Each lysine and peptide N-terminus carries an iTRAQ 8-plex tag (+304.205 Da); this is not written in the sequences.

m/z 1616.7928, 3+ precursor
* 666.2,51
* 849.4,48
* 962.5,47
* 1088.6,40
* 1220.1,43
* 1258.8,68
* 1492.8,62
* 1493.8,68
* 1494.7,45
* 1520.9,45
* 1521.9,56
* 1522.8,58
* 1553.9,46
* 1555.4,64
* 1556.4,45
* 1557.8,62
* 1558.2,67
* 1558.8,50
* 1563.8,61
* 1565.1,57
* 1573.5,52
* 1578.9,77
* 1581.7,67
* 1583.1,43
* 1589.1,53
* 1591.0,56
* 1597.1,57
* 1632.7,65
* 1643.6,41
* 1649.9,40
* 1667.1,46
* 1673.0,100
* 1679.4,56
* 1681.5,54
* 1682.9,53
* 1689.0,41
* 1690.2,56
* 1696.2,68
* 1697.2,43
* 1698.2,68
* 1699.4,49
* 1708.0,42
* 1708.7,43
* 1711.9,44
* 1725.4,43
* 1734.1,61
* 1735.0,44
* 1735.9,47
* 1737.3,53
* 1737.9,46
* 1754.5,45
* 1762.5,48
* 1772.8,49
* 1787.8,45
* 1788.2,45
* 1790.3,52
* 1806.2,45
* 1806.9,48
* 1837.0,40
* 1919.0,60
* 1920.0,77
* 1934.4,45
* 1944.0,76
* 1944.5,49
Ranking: {"LDNLQQEIDFLTALYQAELSQ[+0.9840]M[+15.9949]QTQISETNVILSMDNNR": "15%", "LDNLQQEIDFLTALYQAELSQM[+15.9949]QTQISETNVILSMDNNR selected as M+1": "15%", "LDNLQQEIDFLTALYQAELSQM[+15.9949]Q[+0.9840]TQISETNVILSMDNNR": "15%", "LDNLQQEIDFLTALYQ[+0.9840]AELSQM[+15.9949]QTQISETNVILSMDNNR": "10%"}
Peak identities, assuming the first:
  849.4 y7
  962.5 y8
  1220.1 y21++
  1258.8 b8
  1492.8 y13
  1493.8 y13 isotope
  1520.9 b10
  1557.8 y27++
  1734.1 y15
  1806.2 b13
  1919.0 b14
  1920.0 b14 isotope
  1944.0 b31++

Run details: The origin of the sample is Mus musculus. Recorded for this sample: strain: Ht22; material: cells; extract: PI3K p85 immunoprecipitate; mixed channels: astrocyte conditioned media x3, cell-free media x3, blocking-peptide negative control. Protein cleavage by trypsin. Instrument and fragmentation method: Orbitrap Fusion, CID. The fragment scans are low resolution (about ±0.5 m/z).